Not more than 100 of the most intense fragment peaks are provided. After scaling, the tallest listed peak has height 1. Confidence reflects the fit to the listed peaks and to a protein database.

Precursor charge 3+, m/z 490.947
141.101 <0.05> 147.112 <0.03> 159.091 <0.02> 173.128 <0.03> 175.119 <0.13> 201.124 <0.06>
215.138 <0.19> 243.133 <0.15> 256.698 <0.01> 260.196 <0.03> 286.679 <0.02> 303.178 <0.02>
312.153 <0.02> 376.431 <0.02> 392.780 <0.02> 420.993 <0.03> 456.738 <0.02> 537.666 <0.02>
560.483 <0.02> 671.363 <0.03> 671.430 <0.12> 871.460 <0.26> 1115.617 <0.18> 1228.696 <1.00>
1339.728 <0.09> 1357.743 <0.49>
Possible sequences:
1) IEISELN(deam)RVIQR	0.40
2) other	0.60
Neutral mass: 1469.819 Da
Fragment assignments: 175.119 is y(1), 303.178 is y(2), 671.430 is y(5), 1115.617 is y(9), 1228.696 is y(10), 1357.743 is y(11), 243.133 is b(2), 1339.728 is y(11)-18, 215.138 is a(2), 173.128 is IS-28 internal, 201.124 is IS internal

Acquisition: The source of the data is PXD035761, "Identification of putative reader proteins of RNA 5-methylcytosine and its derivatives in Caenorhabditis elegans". The biological material was derived from Caenorhabditis elegans. Sample details: material: whole worm lysate, RNA bait pulldown; time: gravid adult; medium: NGM plates with E. coli HB101. Digestion protease: trypsin. The mass spectrometer was Q Exactive. Fragment m/z values are singly charged equivalents where a charge could be assigned, and as recorded otherwise.